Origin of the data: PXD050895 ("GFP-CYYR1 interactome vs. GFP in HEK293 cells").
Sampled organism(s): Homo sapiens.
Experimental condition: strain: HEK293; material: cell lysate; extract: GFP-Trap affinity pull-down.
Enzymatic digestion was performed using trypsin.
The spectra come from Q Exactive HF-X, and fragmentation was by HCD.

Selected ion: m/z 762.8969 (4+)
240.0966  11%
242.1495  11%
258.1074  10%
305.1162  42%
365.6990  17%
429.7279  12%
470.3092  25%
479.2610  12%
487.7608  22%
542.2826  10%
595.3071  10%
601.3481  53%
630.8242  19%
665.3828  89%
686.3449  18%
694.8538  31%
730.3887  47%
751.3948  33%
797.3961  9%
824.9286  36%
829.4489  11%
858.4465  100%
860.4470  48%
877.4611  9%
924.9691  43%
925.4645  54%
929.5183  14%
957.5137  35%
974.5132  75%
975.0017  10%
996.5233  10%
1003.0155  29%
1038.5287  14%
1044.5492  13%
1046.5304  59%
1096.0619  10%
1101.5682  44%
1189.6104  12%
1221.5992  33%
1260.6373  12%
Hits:
  RLSLMEQVSGVEAFLQASQPPDPHRGAK (99%)
Molecular formula: C132H214N40O41S | Monoisotopic mass: 3047.5611 Da | Error: -0.8 ppm | Share of listed intensity explained: 89% | Backbone bonds with an ion: 18 of 27 | Organism: Homo sapiens | Residues the ladder does not order: R1-L4, S18-Q19, P21-D22, P23-R25, G26-K28
Marked peaks: 665.3828 (y6), 877.4611 (y8), 974.5132 (y9), 487.7608 (y9++), 1189.6104 (y11), 595.3071 (y11++), 1260.6373 (y12), 630.8242 (y12++), 694.8538 (y13++), 751.3948 (y14++), 824.9286 (y15++), 860.4470 (y16++), 924.9691 (y17++), 1003.0155 (y19++), 1046.5304 (y20++), 1096.0619 (y21++), 470.3092 (b4), 601.3481 (b5), 730.3887 (b6), 365.6990 (b6++), 858.4465 (b7), 429.7279 (b7++), 957.5137 (b8), 479.2610 (b8++), 1044.5492 (b9), 1101.5682 (b10), 925.4645 (b25+++), 686.3449 (y13-NH3++), 542.2826 (b10-H2O++), 929.5183 (a8), 240.0966 (int EQ-H2O), 242.1495 (int LQ), 258.1074 (int EQ)